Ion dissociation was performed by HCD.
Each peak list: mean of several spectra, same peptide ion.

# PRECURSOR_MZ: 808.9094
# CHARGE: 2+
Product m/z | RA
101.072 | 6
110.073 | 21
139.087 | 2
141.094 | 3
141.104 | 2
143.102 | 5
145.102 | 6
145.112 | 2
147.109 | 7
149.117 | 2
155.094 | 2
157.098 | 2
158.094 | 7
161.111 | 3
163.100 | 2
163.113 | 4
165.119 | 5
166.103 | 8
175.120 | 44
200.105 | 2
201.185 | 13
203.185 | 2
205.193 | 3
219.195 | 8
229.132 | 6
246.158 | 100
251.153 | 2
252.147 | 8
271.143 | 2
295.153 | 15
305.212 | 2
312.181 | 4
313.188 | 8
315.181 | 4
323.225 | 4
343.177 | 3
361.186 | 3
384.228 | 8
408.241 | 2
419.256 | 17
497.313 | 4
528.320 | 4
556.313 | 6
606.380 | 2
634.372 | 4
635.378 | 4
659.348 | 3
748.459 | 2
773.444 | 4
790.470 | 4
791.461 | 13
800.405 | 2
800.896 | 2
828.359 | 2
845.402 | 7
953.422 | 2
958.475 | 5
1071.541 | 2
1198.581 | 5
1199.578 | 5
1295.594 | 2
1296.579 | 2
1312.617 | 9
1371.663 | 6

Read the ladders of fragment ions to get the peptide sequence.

Precursor record: m/z 808.9094 | charge 2+ | neutral mass 1615.804 Da.

From a start of water plus a proton (19.018), the y ions read from the C-terminal end:
y1 175.120: +156.102 = R
y2 246.158: +71.038 = A
y3 361.186: +115.028 = perhaps D
y(n) 659.348: +298.162 = residues not identified by this step
y(n) 1198.581: +539.233 = residues not identified by this step
Delta mass, final y ion to intact peptide (MH+): 418.23 = N with the terminal +304.21

The b-ion series, read from the N-terminus, with a start of 1.007 (one proton):
b1 419.256: +418.249 = N with the terminal +304.21
b2 556.313: +137.057 = H
b4 845.402: +289.089 = perhaps C + W (order unknown)
b5 958.475: +113.073 = L/I
b6 1071.541: +113.066 = L/I
b(n) 1371.663: +300.122 = perhaps H + Y, or N + W (order unknown)
(MH+ - H2O) less the final b ion: 227.14 = perhaps A + R, or L/I + N, or Q + V (order unknown)

b 1071.541 plus y 361.186 differs from the neutral mass plus two protons by 185.09 = perhaps A + N, or G + Q (order unknown)

Putting the steps together: (itraq8)-NH(289.089 Da)LL(185.09 Da)(115.028 Da)AR. This is not a full sequence. L is written for L/I.

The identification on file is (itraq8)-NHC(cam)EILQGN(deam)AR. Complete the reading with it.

Gap 289.089 -> C(cam)E (289.073)
Gap 185.09 -> QG (185.080)
Gap 115.028 -> N(deam) (115.027)
Its calculated mass is 1615.804 Da, and the precursor gives 1615.804.

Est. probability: 99%
Assignments: Q immonium (101.072), H immonium (110.073), y(1)-17 (158.094), y(1) (175.120), y(2)-17 (229.132), y(2) (246.158), cleaved tag (305.212), y(3)-18 (343.177), y(3) (361.186), b(1) (419.256), a(2) (528.320), b(2) (556.313), y(6) (659.348), parent-17(2+) (800.405), parent-17(2+) isotope (800.896), b(4)-17 (828.359), b(4) (845.402), b(5) (958.475), b(6) (1071.541), y(10) (1198.581), y(10) isotope (1199.578), b(9) (1371.663)